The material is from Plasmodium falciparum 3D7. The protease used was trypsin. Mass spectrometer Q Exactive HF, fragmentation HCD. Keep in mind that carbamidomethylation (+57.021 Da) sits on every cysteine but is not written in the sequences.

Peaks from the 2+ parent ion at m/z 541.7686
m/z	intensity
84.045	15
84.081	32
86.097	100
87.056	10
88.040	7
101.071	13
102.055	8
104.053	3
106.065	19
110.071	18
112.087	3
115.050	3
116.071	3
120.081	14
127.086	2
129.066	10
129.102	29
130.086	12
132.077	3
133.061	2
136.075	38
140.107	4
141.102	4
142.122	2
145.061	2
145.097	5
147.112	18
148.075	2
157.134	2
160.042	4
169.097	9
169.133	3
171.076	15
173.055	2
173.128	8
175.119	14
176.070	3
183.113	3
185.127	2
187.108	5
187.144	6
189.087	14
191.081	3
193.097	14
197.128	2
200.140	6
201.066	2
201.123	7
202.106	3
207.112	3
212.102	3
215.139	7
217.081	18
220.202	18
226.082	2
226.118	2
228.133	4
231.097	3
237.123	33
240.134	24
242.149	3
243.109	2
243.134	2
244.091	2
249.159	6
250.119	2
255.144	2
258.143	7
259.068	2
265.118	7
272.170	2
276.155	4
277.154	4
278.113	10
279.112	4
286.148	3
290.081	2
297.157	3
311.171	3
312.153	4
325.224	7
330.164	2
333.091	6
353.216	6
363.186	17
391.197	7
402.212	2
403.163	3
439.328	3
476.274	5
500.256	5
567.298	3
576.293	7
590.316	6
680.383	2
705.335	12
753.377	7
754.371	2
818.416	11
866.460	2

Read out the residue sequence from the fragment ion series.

With a charge of 2+, the precursor at m/z 541.7686 amounts to 1081.523 Da as a neutral molecule.

y ladder from the C-terminus, baseline water + proton = 19.018:
y1 147.112: +128.094 = K
y2 276.155: +129.043 = E
y3 363.186: +87.031 = S
y4 476.274: +113.088 = L/I
y5 590.316: +114.042 = N
y6 753.377: +163.061 = Y
y7 866.460: +113.083 = L/I
MH+ exceeds the last y ion by 216.07, corresponding to possibly D + T, or E + S

b ladder (N-terminus first), start = proton (1.007):
b2 217.081: +216.074 = possibly D + T, or E + S
b3 330.164: +113.083 = L/I

Result: [216.074]LYNLSEK, incomplete where a mass is shown. Any L could be I.

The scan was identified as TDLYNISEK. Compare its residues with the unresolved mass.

TD accounts for the 216.074 gap (calc. 216.075).
The peptide's calculated mass is 1081.529 Da.

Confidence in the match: 90%
Interpreted peaks: {"immonium E-H2O": 84.05, "immonium K-NH3": 84.08, "immonium L/I": 86.10, "immonium N": 87.06, "immonium D": 88.04, "immonium E": 102.06, "y1-H2O": 129.10, "y1-NH3": 130.09, "immonium Y": 136.08, "y1": 147.11, "a2": 189.09, "b2": 217.08, "y2-H2O": 258.14, "y2": 276.16, "b3-H2O": 312.15, "b3": 330.16, "y3": 363.19, "LYN internal": 391.20, "y4": 476.27, "y5": 590.32, "y6": 753.38, "y7": 866.46}